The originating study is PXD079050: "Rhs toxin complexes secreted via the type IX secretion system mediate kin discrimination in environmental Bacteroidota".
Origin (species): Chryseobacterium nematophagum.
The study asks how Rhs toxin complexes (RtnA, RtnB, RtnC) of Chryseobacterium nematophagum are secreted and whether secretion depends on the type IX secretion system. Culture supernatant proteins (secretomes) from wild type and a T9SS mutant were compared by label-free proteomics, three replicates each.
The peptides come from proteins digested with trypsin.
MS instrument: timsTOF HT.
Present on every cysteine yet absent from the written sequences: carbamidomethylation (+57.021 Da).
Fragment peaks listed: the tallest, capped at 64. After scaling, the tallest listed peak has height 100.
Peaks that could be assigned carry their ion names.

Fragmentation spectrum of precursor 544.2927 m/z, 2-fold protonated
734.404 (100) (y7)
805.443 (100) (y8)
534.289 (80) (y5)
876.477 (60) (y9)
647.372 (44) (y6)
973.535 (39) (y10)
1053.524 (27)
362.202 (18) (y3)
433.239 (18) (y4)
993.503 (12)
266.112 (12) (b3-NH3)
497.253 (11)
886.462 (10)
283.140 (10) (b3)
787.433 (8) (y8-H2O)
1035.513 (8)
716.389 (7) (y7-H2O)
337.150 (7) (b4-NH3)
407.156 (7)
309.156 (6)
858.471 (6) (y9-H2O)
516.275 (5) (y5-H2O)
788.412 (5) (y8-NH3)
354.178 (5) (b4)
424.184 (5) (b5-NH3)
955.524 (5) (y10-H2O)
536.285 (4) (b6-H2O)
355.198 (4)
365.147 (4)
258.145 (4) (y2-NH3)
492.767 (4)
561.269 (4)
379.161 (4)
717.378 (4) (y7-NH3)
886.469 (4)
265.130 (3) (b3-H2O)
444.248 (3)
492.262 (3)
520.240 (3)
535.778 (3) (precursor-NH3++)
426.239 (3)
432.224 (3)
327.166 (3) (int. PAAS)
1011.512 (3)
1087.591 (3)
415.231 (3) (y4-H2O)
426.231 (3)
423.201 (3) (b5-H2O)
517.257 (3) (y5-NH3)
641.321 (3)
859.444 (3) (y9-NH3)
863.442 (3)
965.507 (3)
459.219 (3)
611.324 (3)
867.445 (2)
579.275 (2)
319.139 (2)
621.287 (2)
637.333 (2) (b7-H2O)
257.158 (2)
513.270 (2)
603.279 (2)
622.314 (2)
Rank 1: NPAASITASQK
Match probability: 99%
Modifications: none; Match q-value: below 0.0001; Residues the ladder does not order: S9-K11